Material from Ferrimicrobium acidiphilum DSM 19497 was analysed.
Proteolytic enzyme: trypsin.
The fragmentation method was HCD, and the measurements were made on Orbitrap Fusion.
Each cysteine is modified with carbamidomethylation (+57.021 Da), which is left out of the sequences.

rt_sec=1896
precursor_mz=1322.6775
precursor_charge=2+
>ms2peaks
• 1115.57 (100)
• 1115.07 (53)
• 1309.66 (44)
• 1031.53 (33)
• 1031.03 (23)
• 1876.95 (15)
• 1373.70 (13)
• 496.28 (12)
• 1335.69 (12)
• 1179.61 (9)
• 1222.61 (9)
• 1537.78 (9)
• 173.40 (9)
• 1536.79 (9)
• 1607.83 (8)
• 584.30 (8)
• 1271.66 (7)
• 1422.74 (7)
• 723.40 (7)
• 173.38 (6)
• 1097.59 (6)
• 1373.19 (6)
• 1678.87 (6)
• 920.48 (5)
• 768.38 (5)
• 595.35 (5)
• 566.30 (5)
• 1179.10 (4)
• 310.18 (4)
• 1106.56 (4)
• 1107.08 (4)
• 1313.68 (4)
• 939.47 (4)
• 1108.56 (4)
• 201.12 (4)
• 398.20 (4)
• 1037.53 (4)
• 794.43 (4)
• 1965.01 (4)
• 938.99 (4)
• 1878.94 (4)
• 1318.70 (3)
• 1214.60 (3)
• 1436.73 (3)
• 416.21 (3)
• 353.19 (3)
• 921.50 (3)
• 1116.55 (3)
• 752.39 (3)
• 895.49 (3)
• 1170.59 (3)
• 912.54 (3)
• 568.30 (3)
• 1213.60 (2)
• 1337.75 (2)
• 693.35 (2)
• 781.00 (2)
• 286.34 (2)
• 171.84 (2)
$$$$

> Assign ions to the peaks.
- y2, 310.18
- y4, 496.28
- y5, 595.35
- y7, 723.40
- y9, 895.49
- y11, 1097.59
- y13, 1309.66
- y14, 1422.74
- y15, 1536.79
- y16, 1607.83
- y17, 1678.87
- y19, 1876.95
- y19++, 938.99
- y21++, 1031.03
- y23++, 1115.07
- y24++, 1179.10
- b2, 201.12
- b4, 416.21
- b6, 584.30
- b8, 768.38
- b11, 1037.53
- b12, 1108.56
- b13, 1222.61
- b14, 1335.69
- y23-NH3++, 1106.56
- y24-NH3++, 1170.59
- b4-H2O, 398.20
- b6-H2O, 566.30
- p-H2O++, 1313.68
- y21++ iso1, 1031.53
- y23++ iso1, 1115.57
- y24++ iso1, 1179.61

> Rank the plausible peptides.
1. SLSQPAPSPTAANLPDTTTAGAVSVYK, very strong, 99%

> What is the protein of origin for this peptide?
Periplasmic oligopeptide-binding protein (oppA, A0A0D8FXN5), residues 216 to 242.

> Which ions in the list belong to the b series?
b2, b4, b6, b8, b11, b12, b13 and b14.

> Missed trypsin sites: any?
No.